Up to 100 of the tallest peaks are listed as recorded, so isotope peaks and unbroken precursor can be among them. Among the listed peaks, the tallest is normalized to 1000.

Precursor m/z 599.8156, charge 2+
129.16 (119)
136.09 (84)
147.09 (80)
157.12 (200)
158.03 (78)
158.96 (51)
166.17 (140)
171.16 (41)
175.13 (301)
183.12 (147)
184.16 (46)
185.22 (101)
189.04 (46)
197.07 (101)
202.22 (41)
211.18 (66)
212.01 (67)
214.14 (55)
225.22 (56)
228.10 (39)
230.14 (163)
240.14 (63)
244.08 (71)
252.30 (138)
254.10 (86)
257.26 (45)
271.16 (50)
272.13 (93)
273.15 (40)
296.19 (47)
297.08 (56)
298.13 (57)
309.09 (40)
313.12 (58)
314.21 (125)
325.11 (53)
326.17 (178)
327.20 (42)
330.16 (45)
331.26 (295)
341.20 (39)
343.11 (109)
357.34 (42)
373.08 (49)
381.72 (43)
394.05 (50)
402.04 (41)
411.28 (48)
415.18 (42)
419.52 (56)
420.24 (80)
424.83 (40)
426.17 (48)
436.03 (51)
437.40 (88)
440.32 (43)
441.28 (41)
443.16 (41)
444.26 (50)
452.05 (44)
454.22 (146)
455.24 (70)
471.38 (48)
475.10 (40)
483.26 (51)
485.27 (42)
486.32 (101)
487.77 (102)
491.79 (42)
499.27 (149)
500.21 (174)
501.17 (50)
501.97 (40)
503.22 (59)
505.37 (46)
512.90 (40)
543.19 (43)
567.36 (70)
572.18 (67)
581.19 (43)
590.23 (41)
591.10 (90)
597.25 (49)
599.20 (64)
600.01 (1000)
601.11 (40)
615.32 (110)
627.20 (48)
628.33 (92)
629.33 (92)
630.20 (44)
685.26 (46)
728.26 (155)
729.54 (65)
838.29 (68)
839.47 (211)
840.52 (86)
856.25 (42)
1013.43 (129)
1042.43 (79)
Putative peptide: (-nh3)-QITQLEGDRR
P(correct): 99%
Next best: nothing close
Mods: ammonia loss on the N-terminus
Precursor mass error: +5.4 ppm
Explained intensity: 22%
Protein match: Syntaxin-8 (Stx8, Q9Z2Q7)
Explained peaks: 157.12 (y1-H2O); 175.13 (y1); 197.07 (a2); 225.22 (b2); 298.13 (a3); 309.09 (b3-NH3); 313.12 (y2-H2O); 326.17 (b3); 331.26 (y2); 426.17 (a4); 437.40 (y7^2 or b4-NH3); 454.22 (b4); 485.27 (y4-H2O); 487.77 (y8^2); 503.22 (y4); 567.36 (b5); 591.10 (parent-H2O^2)

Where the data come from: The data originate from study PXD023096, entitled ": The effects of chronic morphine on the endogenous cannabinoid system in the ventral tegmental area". Sample species: Rattus norvegicus. Conditions of this sample: strain: Sprague Dawley; material: ventral tegmental area tissue; extract: RIPA lysate, SDS-PAGE in-gel trypsin digest. For these measurements the instrument was Orbitrap Fusion Lumos. Fragments were measured at unit resolution, so match them within 0.5 m/z.